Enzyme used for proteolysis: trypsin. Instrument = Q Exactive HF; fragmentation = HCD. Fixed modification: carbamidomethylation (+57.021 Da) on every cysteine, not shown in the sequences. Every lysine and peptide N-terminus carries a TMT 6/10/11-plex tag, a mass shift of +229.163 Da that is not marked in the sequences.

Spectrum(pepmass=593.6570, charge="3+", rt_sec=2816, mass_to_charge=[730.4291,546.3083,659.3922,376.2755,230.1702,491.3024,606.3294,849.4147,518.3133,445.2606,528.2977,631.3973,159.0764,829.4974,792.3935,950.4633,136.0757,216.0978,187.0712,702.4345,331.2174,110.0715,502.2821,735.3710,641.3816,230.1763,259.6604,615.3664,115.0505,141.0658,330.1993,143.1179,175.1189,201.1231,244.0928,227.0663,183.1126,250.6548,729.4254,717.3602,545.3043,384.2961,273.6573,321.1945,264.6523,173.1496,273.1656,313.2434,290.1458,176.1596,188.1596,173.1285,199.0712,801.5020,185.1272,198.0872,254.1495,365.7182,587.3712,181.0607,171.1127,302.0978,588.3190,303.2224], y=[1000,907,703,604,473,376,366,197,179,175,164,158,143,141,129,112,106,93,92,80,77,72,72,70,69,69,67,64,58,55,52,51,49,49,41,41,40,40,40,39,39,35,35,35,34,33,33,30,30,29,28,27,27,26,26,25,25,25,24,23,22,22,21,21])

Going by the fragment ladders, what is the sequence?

With m/z 593.6570 and charge 3+, the precursor has a neutral mass of 1777.949 Da.

y series, reading in from the C-terminus, initial value water plus a proton (19.018):
y1 376.2755: +357.2577 = K(+229.16)
y2 491.3024: +115.0269 = D
y3 606.3294: +115.0270 = D
y4 735.3710: +129.0416 = E
y5 792.3935: +57.0225 = G
y6 849.4147: +57.0212 = G
y7 950.4633: +101.0486 = T
Last y -> MH+ (whole peptide): 828.49 = an unread stretch

b ions, from the N-terminus, starting at a proton (1.007):
b1 331.2174: +330.2101 = T with the terminal +229.16
b2 445.2606: +114.0432 = N
b3 546.3083: +101.0477 = T
b4 659.3922: +113.0839 = L/I
b5 730.4291: +71.0369 = A
b6 829.4974: +99.0683 = V

The peptide assignment is TNTLAVTGGEDDK, for which the calculated mass is 1777.946 Da. Caveat: nothing in these steps tells L from I.

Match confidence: 99%
Ion assignments:
| m/z | ion |
|---|---|
| 115.0505 | int GG |
| 141.0658 | int TG-H2O |
| 143.1179 | int AV-CO |
| 159.0764 | int TG |
| 171.1127 | int AV |
| 173.1285 | int VT-CO |
| 183.1126 | int VT-H2O |
| 185.1272 | int LA |
| 187.0712 | int GE |
| 198.0872 | int NT-H2O |
| 201.1231 | int VT |
| 216.0978 | int NT |
| 230.1702 | cleaved tag |
| 244.0928 | int GGE |
| 302.0978 | int GED |
| 303.2224 | a1 |
| 331.2174 | b1 |
| 376.2755 | y1 |
| 445.2606 | b2 |
| 491.3024 | y2 |
| 518.3133 | a3 |
| 528.2977 | b3-H2O |
| 546.3083 | b3 |
| 588.3190 | y3-H2O |
| 606.3294 | y3 |
| 631.3973 | a4 |
| 641.3816 | b4-H2O |
| 659.3922 | b4 |
| 702.4345 | a5 |
| 717.3602 | y4-H2O |
| 730.4291 | b5 |
| 735.3710 | y4 |
| 792.3935 | y5 |
| 801.5020 | a6 |
| 829.4974 | b6 |
| 849.4147 | y6 |
| 950.4633 | y7 |